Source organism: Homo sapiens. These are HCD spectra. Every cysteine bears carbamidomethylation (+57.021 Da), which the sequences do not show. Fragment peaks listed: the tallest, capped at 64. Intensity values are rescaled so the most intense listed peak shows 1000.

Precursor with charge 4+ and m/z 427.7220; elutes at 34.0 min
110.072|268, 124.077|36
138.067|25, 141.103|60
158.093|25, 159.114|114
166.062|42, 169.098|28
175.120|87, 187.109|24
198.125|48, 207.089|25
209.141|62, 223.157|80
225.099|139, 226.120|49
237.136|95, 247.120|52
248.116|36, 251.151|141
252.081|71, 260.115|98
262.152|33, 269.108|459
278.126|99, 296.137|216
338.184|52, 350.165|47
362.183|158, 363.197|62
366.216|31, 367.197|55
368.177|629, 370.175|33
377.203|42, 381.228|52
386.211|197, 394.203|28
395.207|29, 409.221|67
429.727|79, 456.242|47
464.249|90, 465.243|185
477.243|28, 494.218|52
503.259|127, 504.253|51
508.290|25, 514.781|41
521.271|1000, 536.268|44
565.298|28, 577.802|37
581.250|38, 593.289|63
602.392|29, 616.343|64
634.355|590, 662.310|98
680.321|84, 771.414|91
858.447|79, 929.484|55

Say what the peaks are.
110.07 -> immonium H, 141.10 -> internal PA-CO, 158.09 -> y1-NH3, 159.11 -> internal SV-CO, 169.10 -> internal PA, 175.12 -> y1, 187.11 -> internal SV, 207.09 -> internal SH-H2O, 209.14 -> internal HV-CO, 223.16 -> internal HL-CO, 225.10 -> internal SH, 226.12 -> internal PAG, 237.14 -> internal HV, 251.15 -> internal HL, 262.15 -> y2, 269.11 -> b2, 278.13 -> internal ASH-H2O, 296.14 -> internal ASH, 338.18 -> internal SHL, 350.17 -> b3-H2O, 363.20 -> y3, 368.18 -> b3, 377.20 -> y7-H2O++, 386.21 -> y7++, 395.21 -> internal VASH, 409.22 -> internal ASHL, 429.73 -> y8++, 456.24 -> y9-H2O++, 464.25 -> y4, 465.24 -> y9++, 503.26 -> y5-H2O, 514.78 -> y10++, 521.27 -> y5, 536.27 -> b5, 565.30 -> a6, 577.80 -> y12-H2O++, 593.29 -> b6, 616.34 -> y6-H2O, 634.36 -> y6, 662.31 -> b7-H2O, 680.32 -> b7, 771.41 -> y7, 858.45 -> y8, 929.48 -> y9

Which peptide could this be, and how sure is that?
MHVPAGSVASHLGTTSR
Assignment confidence: secure

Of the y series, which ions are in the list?
y1, y2, y3, y4, y5, y6, y7, y8, y9 and y10.

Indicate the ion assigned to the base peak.
Assignment for m/z 521.271: y5, i.e. the last 5 residues (GTTSR), charge 1+.

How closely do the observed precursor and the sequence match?
Calculated m/z: 427.7203; error: +3.9 ppm.